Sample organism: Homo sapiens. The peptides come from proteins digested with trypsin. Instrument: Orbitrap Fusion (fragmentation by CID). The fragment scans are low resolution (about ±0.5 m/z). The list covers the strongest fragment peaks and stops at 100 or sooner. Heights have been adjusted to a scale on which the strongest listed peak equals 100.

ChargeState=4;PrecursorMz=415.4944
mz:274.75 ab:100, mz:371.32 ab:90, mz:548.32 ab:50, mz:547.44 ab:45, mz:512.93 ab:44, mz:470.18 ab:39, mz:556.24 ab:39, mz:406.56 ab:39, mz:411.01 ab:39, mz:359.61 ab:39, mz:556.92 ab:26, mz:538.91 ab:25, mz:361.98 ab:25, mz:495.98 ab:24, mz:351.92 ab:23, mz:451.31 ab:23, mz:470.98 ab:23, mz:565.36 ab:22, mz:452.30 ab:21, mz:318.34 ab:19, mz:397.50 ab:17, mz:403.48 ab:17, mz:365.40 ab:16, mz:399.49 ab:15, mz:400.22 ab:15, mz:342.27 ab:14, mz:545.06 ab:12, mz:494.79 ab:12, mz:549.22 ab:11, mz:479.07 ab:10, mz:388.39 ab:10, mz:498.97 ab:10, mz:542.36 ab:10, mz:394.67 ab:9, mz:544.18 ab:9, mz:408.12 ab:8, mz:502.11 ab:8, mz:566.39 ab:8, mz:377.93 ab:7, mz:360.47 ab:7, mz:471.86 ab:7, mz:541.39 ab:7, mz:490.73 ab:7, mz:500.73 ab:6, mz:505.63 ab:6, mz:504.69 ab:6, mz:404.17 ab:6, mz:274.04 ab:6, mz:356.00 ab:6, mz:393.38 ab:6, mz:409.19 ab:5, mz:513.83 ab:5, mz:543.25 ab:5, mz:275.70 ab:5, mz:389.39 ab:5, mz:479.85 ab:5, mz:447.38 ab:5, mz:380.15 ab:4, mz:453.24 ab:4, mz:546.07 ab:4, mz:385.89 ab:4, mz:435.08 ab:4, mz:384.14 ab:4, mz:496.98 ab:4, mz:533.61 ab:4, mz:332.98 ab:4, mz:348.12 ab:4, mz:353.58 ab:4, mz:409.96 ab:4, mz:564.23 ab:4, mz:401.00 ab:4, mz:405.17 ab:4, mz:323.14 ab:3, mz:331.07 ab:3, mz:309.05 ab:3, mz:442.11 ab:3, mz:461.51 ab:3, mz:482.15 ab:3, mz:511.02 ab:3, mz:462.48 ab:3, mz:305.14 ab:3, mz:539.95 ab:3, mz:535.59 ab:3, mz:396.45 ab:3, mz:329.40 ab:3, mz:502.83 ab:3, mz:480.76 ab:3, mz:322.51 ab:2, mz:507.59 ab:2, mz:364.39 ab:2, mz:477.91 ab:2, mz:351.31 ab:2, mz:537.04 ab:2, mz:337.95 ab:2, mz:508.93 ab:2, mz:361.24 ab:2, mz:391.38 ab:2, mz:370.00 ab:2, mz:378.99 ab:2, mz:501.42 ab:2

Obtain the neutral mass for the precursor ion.
Multiplying (m/z − 1.00728) by 4 gives a neutral mass of 1657.948 Da.

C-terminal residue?
Lysine, symbol K.

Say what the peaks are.
y1 +K(+304.21)	451.31
y2 +P	548.32
b2 +(+304.21)-FI	565.36
b3^2 +H	351.92
b6^2 +GQH	512.93
b7^2 +S	556.24
b7^3 or b4-18^2	371.32
p-18^4	411.01
y2 M+1	549.22
b2 M+1	566.39

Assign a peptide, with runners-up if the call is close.
(+304.21)-FIHGQHSPK(+304.21)
Confidence in the match: strong, 95%

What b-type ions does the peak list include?
b2, b3, b6 and b7.

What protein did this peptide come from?
Mediator of RNA polymerase II transcription subunit 23 (MED23, Q9ULK4), residues 66 to 74.

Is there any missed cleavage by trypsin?
No missed sites.